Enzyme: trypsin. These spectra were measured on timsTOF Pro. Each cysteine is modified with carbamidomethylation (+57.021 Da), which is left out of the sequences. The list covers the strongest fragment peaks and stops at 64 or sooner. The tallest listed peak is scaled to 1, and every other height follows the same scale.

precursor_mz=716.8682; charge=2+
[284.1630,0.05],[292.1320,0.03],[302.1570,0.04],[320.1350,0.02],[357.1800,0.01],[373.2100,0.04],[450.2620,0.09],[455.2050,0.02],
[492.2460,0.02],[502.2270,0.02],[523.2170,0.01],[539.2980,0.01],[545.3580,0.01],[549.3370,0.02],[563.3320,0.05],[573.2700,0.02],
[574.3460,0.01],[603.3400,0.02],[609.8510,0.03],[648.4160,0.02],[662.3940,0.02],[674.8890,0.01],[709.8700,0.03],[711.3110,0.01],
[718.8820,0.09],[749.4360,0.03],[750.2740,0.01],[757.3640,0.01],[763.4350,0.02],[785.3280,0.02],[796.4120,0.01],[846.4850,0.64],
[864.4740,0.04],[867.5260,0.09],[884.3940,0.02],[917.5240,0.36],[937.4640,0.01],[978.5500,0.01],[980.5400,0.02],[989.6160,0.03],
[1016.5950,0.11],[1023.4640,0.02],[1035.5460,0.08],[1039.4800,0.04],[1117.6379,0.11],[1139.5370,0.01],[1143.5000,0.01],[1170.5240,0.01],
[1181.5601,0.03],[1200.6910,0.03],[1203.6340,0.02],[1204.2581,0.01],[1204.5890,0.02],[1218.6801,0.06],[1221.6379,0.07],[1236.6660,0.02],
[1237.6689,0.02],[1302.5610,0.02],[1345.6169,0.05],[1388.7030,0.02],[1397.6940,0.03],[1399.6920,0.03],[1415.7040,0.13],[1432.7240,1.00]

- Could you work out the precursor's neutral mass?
  1431.722 Da, where the mass equals 2 times (m/z − 1.00728).

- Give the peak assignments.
  y7-H2O²⁺ (373.2100), b4 (455.2050), y5 (549.3370), y6 (648.4160), y7 (763.4350), b7 (785.3280), y8-H2O (846.4850), y8 (864.4740), b8 (884.3940), b10-NH3 (1023.4640), y10 (1035.5460), b11 (1139.5370), y11-H2O (1203.6340), y11-NH3 (1204.5890), y11 (1221.6379), precursor (1432.7240)

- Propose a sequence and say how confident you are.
  PNWGNTDVVGVFK
Conf.: 99%
Next best: none close